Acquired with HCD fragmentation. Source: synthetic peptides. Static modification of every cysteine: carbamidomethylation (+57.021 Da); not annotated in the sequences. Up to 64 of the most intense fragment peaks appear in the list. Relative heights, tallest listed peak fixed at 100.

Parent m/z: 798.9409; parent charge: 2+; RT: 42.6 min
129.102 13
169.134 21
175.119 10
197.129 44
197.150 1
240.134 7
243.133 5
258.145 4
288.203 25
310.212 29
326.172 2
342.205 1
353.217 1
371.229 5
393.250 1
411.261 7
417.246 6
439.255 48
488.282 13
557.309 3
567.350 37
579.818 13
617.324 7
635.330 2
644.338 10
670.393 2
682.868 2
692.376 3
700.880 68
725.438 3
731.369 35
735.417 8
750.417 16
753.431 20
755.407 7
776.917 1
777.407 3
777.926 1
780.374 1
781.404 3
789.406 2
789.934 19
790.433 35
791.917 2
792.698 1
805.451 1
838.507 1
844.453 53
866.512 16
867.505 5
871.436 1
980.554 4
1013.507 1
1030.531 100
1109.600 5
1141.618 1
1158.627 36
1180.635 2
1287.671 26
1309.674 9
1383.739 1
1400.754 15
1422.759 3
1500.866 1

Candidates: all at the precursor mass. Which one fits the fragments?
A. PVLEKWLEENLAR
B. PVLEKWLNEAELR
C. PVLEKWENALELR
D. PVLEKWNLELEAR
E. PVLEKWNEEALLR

Final answer: B, PVLEKWLNEAELR. b and y ions matched: 18 for A, 26 for B, 20 for C, 20 for D and 18 for E.

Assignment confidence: almost certain
Interpreted peaks:
y1 175.119
y2 288.203
y3 417.246
y4 488.282
y5 617.324
y6 731.369
y7 844.453
y8 1030.531
y9 1158.627
y9 2+ 579.818
y10 1287.671
y10 2+ 644.338
y11 1400.754
y11 2+ 700.880
y12 2+ 750.417
b2 197.129
b3 310.212
b4 439.255
b5 567.350
b6 753.431
b7 866.512
b8 980.554
b9 1109.600
b10 1180.635
b11 1309.674
b12 1422.759
y8-NH3 1013.507
y10-H2O 2+ 635.330
y11-NH3 1383.739
b6-H2O 735.417
a2 169.134
a4 411.261
a6 725.438
prec-H2O 2+ 789.934
prec-NH3 2+ 790.433
EK-H2O internal 240.134
LE internal 243.133
EK internal 258.145
VLE internal 342.205
LEK-H2O internal 353.217
LEK internal 371.229
LEKW internal 557.309